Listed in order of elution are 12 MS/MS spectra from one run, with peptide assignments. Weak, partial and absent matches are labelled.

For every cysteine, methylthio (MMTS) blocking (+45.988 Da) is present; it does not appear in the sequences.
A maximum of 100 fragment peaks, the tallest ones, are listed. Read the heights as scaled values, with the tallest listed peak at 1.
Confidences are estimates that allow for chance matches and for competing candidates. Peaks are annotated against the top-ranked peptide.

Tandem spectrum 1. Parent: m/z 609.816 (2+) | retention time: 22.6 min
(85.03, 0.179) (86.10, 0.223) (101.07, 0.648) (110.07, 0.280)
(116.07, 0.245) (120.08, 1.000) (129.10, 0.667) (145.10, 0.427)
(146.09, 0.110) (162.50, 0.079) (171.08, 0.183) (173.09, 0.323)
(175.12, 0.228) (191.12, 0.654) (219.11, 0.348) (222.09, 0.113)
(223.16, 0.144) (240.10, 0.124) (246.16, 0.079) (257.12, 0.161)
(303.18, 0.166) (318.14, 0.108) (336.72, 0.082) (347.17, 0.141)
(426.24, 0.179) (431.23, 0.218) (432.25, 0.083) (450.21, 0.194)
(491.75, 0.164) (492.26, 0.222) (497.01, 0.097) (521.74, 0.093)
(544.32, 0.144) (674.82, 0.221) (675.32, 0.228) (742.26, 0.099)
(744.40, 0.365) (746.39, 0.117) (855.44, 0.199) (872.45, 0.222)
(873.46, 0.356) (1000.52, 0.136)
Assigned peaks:
immonium F 120.08
a2 191.12
immonium Q 101.07
y6 744.40
b2 219.11
y1 175.12
b6 675.32
immonium L/I 86.10
y7 872.45
y8-NH3 2+ 492.26
y3 431.23
y7-NH3 855.44
y2 303.18
y8-H2O 2+ 491.75
int QQ 257.12
y4 544.32
b3 347.17
y8 1000.52
Candidate: AFQQGE(+14.02)LQQR [strong]
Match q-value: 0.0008
Source protein: Allergen Cr-PI (LOC103514781, A0A1S4EI64)
Residues the ladder does not order: A1-F2, G5-E6

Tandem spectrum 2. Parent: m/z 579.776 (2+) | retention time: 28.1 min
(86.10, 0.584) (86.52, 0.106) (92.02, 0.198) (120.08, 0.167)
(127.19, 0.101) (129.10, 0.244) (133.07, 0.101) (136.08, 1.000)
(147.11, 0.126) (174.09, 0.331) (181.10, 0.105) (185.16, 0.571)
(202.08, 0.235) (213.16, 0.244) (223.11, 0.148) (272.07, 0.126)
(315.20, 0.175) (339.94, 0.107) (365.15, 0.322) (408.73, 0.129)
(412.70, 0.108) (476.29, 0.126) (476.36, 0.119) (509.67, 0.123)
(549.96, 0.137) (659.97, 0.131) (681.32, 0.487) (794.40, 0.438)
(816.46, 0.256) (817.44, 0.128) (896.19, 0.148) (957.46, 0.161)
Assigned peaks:
immonium Y 136.08
immonium L/I 86.10
y6 681.32
y7 794.40
a2 174.09
b3 365.15
y1-H2O 129.10
b2 202.08
immonium F 120.08
y8 957.46
y1 147.11
Candidate: NSYLN(+0.98)GQSFK [moderate]

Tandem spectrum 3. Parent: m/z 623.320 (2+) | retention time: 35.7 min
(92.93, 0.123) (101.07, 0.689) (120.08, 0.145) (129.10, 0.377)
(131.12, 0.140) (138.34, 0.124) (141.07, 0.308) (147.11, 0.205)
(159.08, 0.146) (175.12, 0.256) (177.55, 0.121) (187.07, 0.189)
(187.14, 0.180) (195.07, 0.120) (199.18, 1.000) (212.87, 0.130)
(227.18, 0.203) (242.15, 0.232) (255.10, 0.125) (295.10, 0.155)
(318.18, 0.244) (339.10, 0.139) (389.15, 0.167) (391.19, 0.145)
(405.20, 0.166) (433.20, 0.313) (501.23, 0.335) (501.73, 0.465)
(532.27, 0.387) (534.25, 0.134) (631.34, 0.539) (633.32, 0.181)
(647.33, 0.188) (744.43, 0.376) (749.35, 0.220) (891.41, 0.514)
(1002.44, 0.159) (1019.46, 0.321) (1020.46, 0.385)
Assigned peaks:
a2 199.18
immonium Q 101.07
y7 891.41
y8-NH3 2+ 501.73
y8 13C 1020.46
y8-H2O 2+ 501.23
y8 1019.46
y1 175.12
y2 318.18
b2 227.18
y5 647.33
y3 405.20
y8-NH3 1002.44
y4 534.25
Candidate: LLQEDLESE(+14.02)R [weak]; or LLQEDLE(+14.02)SER [very weak]
Source protein: Paramyosin, long form (LOC103508718, A0A3Q0IRX6)

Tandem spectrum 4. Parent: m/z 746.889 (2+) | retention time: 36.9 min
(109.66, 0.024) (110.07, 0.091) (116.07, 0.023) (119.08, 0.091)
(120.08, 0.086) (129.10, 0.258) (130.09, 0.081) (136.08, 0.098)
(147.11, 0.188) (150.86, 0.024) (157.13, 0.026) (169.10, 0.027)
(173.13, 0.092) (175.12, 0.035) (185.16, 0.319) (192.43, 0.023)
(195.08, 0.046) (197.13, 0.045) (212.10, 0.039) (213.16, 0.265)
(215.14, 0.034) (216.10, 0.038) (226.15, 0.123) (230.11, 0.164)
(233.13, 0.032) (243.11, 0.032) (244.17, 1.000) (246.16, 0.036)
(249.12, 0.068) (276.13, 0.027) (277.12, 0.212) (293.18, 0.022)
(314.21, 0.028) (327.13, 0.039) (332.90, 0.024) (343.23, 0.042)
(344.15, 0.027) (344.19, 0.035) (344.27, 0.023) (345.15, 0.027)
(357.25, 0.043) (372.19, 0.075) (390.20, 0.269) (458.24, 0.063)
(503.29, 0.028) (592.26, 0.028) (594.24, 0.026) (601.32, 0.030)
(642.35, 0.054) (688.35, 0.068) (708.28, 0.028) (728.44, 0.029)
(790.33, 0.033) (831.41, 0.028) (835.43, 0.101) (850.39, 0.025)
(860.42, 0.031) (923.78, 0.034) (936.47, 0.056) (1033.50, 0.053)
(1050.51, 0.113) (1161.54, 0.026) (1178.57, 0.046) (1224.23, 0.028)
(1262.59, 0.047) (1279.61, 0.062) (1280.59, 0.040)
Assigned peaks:
y2 244.17
a2 185.16
b2 213.16
y1-H2O 129.10
y1 147.11
int TQ 230.11
y2-H2O 226.15
y9 1050.51
immonium F 120.08
y1-NH3 130.09
int TF 249.12
y6 688.35
y11 1279.61
y8 936.47
y11-NH3 1262.59
y10 1178.57
int VP 197.13
y3 343.23
int TQ-H2O 212.10
int NT 216.10
int LT 215.14
int QN 243.11
y5 601.32
b3 314.21
int TQN 344.15
y10-NH3 1161.54
Candidate: VLTQNTFSEEVPK selected as M+1 [very strong]
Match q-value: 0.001
Source protein: Thioredoxin domain-containing protein 5 homolog (LOC103515126, A0A1S3DB21)
Residues the ladder does not order: V1-L2, T6-F7

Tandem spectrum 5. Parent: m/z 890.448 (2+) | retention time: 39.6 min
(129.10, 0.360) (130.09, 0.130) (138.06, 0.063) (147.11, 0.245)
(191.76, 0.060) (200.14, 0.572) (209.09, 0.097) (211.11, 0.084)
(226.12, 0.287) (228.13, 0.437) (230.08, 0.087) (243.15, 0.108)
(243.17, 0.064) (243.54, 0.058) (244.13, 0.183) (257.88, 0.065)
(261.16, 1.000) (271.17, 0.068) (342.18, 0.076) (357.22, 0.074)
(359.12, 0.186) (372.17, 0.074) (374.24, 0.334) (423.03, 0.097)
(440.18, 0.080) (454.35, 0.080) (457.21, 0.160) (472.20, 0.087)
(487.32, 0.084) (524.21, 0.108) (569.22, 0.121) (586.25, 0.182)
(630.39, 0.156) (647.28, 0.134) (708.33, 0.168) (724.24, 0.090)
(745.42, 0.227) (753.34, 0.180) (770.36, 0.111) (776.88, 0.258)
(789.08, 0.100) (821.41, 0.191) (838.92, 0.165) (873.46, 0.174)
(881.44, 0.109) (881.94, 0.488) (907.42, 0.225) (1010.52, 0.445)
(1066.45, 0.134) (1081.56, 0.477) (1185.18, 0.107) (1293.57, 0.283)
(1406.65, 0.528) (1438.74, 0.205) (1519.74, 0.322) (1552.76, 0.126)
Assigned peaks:
y2 261.16
a2 200.14
b12 1406.65
precursor-NH3 2+ 881.94
y9 1081.56
y8 1010.52
b2 228.13
y1-H2O 129.10
y3 374.24
b13 1519.74
b11 1293.57
y13 2+ 776.88
y1 147.11
y6 745.42
b8 907.42
y12 1438.74
int NDE 359.12
y2-NH3 244.13
b5 586.25
b7-NH3 753.34
y7 873.46
b4 457.21
y5 630.39
b11 2+ 647.28
y1-NH3 130.09
y13 1552.76
b5-NH3 569.22
b7 770.36
precursor-H2O 2+ 881.44
int HQDE(+14.02) 524.21
y2-H2O 243.15
int LNDE 472.20
int ND 230.08
y4 487.32
b2-NH3 211.11
b4-NH3 440.18
b3 342.18
y3-NH3 357.22
Candidate: NLNDEIAHQDE(+14.02)LINK [strong]
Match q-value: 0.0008
Source protein: Myosin heavy chain, muscle-like (LOC103512418, A0A3Q0IZQ4)
Residues the ladder does not order: N1-L2

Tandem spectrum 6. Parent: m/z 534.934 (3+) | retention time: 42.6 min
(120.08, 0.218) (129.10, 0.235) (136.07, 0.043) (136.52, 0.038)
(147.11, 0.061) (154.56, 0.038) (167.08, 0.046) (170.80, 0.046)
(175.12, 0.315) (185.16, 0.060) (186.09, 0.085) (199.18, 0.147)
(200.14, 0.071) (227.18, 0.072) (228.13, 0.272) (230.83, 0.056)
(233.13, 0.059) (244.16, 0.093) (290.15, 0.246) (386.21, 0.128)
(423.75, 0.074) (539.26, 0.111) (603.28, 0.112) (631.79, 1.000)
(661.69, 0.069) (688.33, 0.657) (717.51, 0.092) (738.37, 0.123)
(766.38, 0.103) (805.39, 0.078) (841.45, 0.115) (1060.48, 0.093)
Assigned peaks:
y10 2+ 631.79
y11 2+ 688.33
y1 175.12
b3 228.13
y2 290.15
y9 2+ 603.28
y13 2+ 766.38
y8-NH3 1060.48
int GQ 186.09
a3 200.14
Candidate: AGVLGQME(+14.02)ELRDDR [very weak]; or AGVLGQMEE(+14.02)LRDDR [very weak]; or AGVLGQMEELRD(+14.02)DR [very weak]; or AGVLGQMEELR(+14.02)DDR [very weak]
Source protein: Myosin heavy chain, muscle-like (LOC103512418, A0A3Q0IZQ4)

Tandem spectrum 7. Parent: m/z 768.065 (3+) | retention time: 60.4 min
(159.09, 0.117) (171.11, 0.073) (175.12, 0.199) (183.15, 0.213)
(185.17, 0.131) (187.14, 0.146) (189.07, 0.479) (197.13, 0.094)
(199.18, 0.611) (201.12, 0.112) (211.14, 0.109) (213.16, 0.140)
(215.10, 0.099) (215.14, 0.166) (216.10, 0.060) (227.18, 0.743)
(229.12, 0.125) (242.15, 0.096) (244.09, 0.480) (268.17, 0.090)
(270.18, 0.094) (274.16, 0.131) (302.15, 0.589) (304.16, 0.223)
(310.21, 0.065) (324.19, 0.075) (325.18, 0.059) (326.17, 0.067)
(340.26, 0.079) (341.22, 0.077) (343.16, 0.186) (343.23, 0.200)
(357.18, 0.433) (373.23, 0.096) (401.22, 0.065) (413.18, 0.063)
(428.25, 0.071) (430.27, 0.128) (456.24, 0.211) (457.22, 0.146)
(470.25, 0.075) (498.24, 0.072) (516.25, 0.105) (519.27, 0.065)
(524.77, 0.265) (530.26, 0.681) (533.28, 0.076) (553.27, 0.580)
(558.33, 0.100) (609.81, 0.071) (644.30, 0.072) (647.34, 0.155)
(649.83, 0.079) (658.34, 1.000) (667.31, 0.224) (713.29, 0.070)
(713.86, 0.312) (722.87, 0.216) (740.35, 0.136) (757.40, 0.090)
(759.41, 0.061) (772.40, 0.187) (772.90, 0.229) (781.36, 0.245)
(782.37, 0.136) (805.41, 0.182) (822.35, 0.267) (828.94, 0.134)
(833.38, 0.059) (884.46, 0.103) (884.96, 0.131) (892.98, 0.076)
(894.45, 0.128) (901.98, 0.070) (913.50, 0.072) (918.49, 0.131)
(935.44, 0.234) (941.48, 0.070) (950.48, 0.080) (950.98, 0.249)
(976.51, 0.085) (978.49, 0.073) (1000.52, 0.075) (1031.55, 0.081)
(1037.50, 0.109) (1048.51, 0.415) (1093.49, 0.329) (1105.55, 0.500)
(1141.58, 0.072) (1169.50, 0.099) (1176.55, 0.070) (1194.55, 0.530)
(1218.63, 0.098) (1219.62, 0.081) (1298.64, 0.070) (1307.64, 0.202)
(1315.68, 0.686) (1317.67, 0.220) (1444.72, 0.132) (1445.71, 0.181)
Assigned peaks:
y12 2+ 658.34
y12 1315.68
y4 530.26
b3 302.15
y10 2+ 553.27
y10 1105.55
int DQ 244.09
b2 189.07
int DQL 357.18
y9 1048.51
y13-H2O 2+ 713.86
y9 2+ 524.77
y17 2+ 13C 950.98
y6 781.36
y14 2+ 13C 772.90
y5 667.31
y2 304.16
y13 2+ 722.87
int PL-CO 183.15
int IVDQ 456.24
y1 175.12
y14 2+ 772.40
int VDQ 343.16
y13 13C 1445.71
int IV 213.16
y15 2+ 828.94
y13 1444.72
y16-NH3 2+ 13C 884.96
int IV-CO 185.17
a3 274.16
y7 894.45
int VE 229.12
int VE-CO 201.12
int PL 211.14
b5 516.25
y16-NH3 2+ 884.46
int VD 215.10
y11 1218.63
int QL 242.15
a4 373.23
int GIV 270.18
b7 757.40
int PLG 268.17
y17 2+ 950.48
y12-NH3 2+ 649.83
int QLV 341.22
y16 2+ 892.98
int GI 171.11
b5-H2O 498.24
b6 644.30
y11 2+ 609.81
y17-H2O 2+ 941.48
y12-NH3 1298.64
int VEP 326.17
b4 401.22
int PGLNH 519.27
int DQ-CO 216.10
int LGPG 325.18
Candidate: MGIVDQLVEPLGPGLNHPEER selected as M+2 [very strong]
Residues the ladder does not order: M1-G2, P13-G14, P18-E19

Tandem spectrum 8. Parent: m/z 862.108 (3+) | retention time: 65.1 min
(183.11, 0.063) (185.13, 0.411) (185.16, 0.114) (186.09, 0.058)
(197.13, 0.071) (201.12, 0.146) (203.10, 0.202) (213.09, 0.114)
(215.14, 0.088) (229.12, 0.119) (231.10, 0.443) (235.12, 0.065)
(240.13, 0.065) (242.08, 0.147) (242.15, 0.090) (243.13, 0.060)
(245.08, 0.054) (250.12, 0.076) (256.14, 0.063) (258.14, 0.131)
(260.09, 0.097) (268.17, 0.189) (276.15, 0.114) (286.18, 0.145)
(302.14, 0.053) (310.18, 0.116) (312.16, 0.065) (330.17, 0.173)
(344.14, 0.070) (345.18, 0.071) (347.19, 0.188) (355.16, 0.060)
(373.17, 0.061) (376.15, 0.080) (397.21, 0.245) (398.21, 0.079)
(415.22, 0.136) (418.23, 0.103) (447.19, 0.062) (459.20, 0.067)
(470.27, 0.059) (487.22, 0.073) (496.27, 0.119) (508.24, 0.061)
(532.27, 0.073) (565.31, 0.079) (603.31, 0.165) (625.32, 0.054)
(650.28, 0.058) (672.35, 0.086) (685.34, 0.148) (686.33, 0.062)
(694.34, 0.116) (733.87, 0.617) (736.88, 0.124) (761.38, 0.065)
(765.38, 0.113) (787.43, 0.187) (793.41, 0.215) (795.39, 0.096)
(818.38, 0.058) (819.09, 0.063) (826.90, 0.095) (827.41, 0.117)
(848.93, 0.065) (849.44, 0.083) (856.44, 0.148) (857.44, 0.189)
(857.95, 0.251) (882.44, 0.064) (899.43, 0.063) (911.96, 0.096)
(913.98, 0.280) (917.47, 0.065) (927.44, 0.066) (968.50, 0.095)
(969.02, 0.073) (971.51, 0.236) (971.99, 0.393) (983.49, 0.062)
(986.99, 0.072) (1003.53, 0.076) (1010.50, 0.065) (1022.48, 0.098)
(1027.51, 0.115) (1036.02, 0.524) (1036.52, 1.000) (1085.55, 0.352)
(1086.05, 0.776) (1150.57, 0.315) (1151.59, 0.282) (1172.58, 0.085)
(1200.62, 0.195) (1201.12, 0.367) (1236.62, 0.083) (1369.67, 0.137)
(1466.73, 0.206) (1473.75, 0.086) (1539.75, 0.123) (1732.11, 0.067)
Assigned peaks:
y19 2+ 13C 1036.52
y20 2+ 13C 1086.05
y19 2+ 1036.02
b2 185.13
y20 2+ 1085.55
y17 2+ 913.98
y16 2+ 13C 857.95
b4-H2O 397.21
y18 2+ 971.51
y15 2+ 793.41
y16 2+ 857.44
b3-H2O 268.17
y3 347.19
y8 787.43
y3-NH3 330.17
y6 603.31
precursor-NH3 3+ 856.44
b3 286.18
b4 415.22
y2-H2O 258.14
y14 2+ 736.88
b5-H2O 496.27
y19-NH3 2+ 1027.51
y2 276.15
y4 418.23
y13 2+ 672.35
y11 2+ 565.31
y5 532.27
int VED 344.14
y16-NH3 2+ 848.93
b6-H2O 625.32
int ATE 302.14
Candidate: LATEVEDLQLEVDRAN(+0.98)AIANAAEK [strong]
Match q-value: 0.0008
Source protein: Myosin heavy chain, muscle-like (LOC103512418, A0A3Q0IZQ4)
Residues the ladder does not order: L1-A2, V12-D13, R14-N16, A17-I18, E23-K24

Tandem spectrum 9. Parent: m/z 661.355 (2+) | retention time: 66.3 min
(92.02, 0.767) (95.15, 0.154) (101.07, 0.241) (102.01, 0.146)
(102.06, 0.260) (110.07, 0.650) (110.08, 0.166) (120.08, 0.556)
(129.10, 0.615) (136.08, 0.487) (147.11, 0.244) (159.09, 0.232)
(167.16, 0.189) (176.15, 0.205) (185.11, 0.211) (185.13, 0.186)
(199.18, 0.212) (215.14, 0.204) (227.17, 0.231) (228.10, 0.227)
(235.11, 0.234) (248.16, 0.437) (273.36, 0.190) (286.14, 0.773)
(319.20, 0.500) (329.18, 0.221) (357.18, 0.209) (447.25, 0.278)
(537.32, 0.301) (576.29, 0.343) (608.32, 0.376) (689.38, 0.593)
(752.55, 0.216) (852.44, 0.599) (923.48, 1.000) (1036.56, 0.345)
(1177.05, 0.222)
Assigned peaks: none made
Candidate: no peptide assigned

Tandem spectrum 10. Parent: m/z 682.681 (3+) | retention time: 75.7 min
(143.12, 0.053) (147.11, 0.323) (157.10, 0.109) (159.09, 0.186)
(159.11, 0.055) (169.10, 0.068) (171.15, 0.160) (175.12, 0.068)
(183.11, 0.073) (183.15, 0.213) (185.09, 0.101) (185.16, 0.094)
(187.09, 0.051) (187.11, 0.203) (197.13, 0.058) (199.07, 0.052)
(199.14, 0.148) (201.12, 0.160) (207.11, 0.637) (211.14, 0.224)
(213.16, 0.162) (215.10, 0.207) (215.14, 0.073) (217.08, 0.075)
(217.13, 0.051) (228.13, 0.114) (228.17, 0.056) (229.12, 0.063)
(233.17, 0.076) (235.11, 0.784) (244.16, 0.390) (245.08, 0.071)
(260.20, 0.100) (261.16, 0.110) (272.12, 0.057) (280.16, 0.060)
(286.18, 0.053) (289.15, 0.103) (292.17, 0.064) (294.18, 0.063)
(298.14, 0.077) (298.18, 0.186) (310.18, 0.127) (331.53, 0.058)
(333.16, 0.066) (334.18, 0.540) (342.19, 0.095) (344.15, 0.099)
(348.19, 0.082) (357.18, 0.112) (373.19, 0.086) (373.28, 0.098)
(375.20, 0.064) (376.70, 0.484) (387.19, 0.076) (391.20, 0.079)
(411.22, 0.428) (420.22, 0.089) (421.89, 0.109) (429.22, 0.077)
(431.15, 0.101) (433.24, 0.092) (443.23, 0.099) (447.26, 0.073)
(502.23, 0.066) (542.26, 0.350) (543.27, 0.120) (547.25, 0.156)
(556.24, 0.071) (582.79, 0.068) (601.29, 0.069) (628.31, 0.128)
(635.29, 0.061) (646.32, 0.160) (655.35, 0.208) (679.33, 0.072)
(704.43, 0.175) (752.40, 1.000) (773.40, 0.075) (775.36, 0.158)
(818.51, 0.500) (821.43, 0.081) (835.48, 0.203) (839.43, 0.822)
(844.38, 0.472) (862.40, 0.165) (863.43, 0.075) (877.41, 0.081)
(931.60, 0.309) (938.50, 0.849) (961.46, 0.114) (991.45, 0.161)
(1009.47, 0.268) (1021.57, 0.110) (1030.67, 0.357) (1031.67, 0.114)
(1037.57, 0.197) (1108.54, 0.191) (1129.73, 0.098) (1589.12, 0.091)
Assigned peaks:
y6 752.40
y8 938.50
y7 839.43
a2 235.11
int SFV 334.18
y6 2+ 376.70
b8-H2O 844.38
y3 411.22
y4 542.26
y1 147.11
b9 1009.47
int PL 211.14
int PL-CO 183.15
y5 655.35
int VS 187.11
y9 1037.57
b10 1108.54
int SPL 298.18
b8 862.40
b9-H2O 991.45
b6 646.32
int VV-CO 171.15
int VE-CO 201.12
b7 775.36
b5 547.25
int VV 199.14
b6-H2O 628.31
y2 310.18
int VQ 228.13
int QVE 357.18
int GV 157.10
int SP 185.09
int PLMT 443.23
int PLM 342.19
y7 2+ 420.22
y7-H2O 821.43
int SPLM 429.22
int ES 217.08
int VS-H2O 169.10
y2-H2O 292.17
int VE 229.12
int SPL-H2O 280.16
int N(+0.98)GV 272.12
int VS-CO 159.11
int VVS 286.18
int ES-H2O 199.07
Candidate: FN(+0.98)GVQVESFVVSPLMTYK [strong]
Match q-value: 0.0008
Residues the ladder does not order: F1-Q5

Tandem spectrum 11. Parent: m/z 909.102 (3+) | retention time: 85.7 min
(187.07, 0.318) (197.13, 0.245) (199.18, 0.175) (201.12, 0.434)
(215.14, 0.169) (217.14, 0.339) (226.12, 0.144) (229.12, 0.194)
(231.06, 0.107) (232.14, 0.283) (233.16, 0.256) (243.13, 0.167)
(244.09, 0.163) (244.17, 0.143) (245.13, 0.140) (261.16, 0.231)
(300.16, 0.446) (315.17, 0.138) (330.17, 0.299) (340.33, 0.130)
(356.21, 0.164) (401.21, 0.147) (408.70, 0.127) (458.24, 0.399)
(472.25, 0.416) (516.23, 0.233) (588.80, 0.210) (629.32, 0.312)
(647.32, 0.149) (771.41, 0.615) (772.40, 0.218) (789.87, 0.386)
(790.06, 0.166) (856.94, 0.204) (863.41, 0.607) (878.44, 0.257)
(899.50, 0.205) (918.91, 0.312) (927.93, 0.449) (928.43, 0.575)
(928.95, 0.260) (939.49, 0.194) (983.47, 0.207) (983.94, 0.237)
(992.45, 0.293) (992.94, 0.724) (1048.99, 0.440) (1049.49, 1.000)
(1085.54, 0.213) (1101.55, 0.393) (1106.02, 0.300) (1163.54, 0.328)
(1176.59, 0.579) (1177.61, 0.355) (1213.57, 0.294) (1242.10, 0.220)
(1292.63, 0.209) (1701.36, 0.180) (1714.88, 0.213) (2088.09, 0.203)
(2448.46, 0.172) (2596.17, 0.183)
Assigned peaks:
y19 2+ 13C 1049.49
y7 771.41
y16 2+ 863.41
y11 1176.59
y17 2+ 13C 928.43
y17 2+ 927.93
b3 300.16
y19 2+ 1048.99
y4 472.25
y15 2+ 789.87
b2 187.07
b6 629.32
y17-H2O 2+ 918.91
int LTD 330.17
y22 2+ 1213.57
y18 2+ 992.45
y2 232.14
y18-NH3 2+ 983.94
b5 516.23
y11 2+ 588.80
y8 899.50
int LLE 356.21
b4 401.21
Candidate: DALTDLLEEFGTEDGGYKGELPE(+14.02)GR [weak]; or DALTDLLEEFGTEDGGYKGE(+14.02)LPEGR [very weak]
Source protein: Transcriptional activator protein Pur-beta isoform X5 (LOC103505237, A0A1S4E6I8)

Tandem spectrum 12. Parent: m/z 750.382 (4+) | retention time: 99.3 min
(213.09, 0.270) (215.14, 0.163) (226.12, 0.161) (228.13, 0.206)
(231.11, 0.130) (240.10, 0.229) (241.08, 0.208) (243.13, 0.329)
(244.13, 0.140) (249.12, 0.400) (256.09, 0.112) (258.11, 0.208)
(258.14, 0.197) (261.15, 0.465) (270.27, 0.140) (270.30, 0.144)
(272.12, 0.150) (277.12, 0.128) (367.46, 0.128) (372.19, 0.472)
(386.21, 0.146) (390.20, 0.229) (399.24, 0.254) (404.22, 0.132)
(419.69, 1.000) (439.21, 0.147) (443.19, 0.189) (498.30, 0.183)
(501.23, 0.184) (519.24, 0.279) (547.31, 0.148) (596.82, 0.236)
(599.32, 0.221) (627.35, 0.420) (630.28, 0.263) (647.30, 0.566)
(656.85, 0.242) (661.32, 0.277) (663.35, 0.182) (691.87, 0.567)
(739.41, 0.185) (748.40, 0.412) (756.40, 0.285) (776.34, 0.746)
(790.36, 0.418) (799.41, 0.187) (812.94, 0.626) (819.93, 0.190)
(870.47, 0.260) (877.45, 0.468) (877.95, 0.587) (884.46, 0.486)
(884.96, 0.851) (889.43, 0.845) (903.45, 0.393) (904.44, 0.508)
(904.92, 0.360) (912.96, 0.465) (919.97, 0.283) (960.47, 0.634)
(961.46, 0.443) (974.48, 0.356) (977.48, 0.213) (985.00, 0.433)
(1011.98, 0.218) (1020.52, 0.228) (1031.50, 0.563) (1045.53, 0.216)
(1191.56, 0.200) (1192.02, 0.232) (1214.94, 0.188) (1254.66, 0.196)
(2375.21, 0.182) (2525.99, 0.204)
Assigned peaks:
b14 2+ 812.94
b15 2+ 13C 877.95
b12 2+ 691.87
y5 647.30
b16-NH3 2+ 904.44
y3-H2O 372.19
b15 2+ 877.45
y2 261.15
b16 2+ 912.96
b5 627.35
y6 790.36
b13 2+ 748.40
y7 903.45
y8 974.48
y4 519.24
y5-NH3 630.28
b7 870.47
b3 399.24
y3 390.20
y9 1045.53
b17 2+ 977.48
b13-H2O 2+ 739.41
y4-H2O 501.23
b4 498.30
int AEA 272.12
y2-NH3 244.13
Candidate: RLEVEKDELQAALEEAEAALE(+14.02)QEENK [weak]; or RLEVEKDELQAALEEAE(+14.02)AALEQEENK [very weak]; or RLEVEKDELQAALEE(+14.02)AEAALEQEENK [very weak]
Source protein: Myosin heavy chain, muscle-like (LOC103512418, A0A3Q0IZQ4)

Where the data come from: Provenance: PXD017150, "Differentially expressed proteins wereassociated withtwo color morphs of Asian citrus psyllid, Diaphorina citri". The sample was sourced from Diaphorina citri. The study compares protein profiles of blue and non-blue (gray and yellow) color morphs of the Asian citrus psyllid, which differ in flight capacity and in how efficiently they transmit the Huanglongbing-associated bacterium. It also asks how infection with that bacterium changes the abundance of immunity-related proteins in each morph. Whole psyllids cryoground, TCA/acetone precipitation, urea/TEAB resuspension, DTT reduction, MMTS alkylation, trypsin digestion, MCX SPE cleanup; LC-MS/MS on a Q Exactive. Proteolytic enzyme: trypsin. Instrument: Q Exactive.